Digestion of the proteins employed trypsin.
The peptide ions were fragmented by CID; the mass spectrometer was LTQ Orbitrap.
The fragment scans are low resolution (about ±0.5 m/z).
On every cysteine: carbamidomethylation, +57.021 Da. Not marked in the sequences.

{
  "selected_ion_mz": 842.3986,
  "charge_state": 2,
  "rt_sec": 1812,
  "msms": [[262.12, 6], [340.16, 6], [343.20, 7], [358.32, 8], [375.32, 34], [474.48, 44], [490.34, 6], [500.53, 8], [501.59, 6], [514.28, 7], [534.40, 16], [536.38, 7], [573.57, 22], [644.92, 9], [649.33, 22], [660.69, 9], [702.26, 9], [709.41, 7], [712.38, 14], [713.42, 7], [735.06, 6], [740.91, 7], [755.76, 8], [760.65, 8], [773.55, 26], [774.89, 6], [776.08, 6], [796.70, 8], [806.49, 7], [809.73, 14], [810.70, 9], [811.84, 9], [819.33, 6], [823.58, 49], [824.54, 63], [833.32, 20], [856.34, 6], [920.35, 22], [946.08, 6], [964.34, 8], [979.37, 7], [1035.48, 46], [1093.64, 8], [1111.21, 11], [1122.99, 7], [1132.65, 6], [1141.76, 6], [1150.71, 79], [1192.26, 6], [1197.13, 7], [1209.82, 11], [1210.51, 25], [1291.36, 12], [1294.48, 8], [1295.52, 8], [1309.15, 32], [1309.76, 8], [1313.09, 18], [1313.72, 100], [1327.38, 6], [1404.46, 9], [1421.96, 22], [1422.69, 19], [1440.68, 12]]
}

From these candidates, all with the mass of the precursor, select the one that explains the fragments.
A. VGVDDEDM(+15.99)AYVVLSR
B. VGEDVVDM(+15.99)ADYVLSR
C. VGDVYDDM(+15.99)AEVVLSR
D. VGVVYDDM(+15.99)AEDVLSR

Chosen: C (VGDVYDDM(+15.99)AEVVLSR). Counting the matched b and y ions gives 9 for A, 8 for B, 16 for C and 6 for D.

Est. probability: 99%
Fragment annotation:
1313.72 → y11
1150.71 → y10
1035.48 → y9
474.48 → y4
375.32 → y3
773.55 → y7
1210.51 → b11
573.57 → y5
920.35 → y8
649.33 → b6
833.32 → precursor-H2O^2
1422.69 → b13
534.40 → b5
702.26 → y6
1093.64 → b10-H2O
964.34 → b9-H2O
1309.76 → b12
358.32 → y3-NH3
343.20 → a4
262.12 → y2
1132.65 → y10-H2O